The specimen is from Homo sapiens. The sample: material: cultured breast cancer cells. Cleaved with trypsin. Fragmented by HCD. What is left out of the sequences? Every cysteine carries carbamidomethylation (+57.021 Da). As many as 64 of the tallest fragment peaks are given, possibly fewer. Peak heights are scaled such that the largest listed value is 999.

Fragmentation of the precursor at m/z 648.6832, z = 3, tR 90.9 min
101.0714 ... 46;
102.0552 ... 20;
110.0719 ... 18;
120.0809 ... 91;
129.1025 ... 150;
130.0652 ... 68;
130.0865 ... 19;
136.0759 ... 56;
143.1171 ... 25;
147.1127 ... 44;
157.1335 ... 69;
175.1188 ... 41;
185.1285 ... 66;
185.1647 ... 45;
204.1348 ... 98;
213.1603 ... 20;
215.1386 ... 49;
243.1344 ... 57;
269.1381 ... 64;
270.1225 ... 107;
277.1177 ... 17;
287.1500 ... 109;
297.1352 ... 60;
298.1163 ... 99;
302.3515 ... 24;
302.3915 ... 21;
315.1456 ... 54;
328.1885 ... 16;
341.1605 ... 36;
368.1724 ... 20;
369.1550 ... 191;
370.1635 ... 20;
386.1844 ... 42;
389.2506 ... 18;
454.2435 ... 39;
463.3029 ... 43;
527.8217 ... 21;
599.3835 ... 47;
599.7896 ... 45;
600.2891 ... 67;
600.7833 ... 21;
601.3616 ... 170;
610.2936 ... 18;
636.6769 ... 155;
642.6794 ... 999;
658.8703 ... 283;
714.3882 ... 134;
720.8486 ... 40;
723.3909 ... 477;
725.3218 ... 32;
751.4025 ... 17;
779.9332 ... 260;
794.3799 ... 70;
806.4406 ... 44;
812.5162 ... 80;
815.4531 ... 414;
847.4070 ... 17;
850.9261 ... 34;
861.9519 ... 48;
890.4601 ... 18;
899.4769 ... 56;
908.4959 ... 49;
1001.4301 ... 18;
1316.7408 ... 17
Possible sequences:
1. QWALEDFEIGRPLGKGK - very strong
Modifications: none
Precursor error: +0.7 ppm
Intensity explained: 81%
Cleavages seen: 13 of 16
Labelled peaks: 642.6794 (parent-H2O³⁺), 723.3909 (y13²⁺), 815.4531 (y15²⁺), 658.8703 (y12²⁺), 779.9332 (y14²⁺), 369.1550 (b3-NH3), 601.3616 (y11²⁺), 129.1025 (y1-H2O), 714.3882 (y13-H2O²⁺), 287.1500 (a2), 298.1163 (b2-NH3), 204.1348 (y2), 120.0809 (imm(F)), 812.5162 (y8), 157.1335 (AL-CO internal), 185.1285 (AL internal), 297.1352 (b2-H2O), 243.1344 (LE internal), 899.4769 (b16²⁺), 315.1456 (b2), 215.1386 (LE-CO internal), 908.4959 (y16²⁺), 861.9519 (b15-H2O²⁺), 599.3835 (y6), 101.0714 (a1), 806.4406 (y15-H2O²⁺), 147.1127 (y1), 463.3029 (y9²⁺), 386.1844 (b3), 725.3218 (b6-H2O), 527.8217 (y10²⁺), 102.0552 (imm(E)), 368.1724 (b3-H2O), 130.0865 (y1-NH3), 890.4601 (b16-H2O²⁺), 389.2506 (y4), 610.2936 (b5-H2O), 1001.4301 (b8-H2O), 1316.7408 (y12), 277.1177 (FE internal)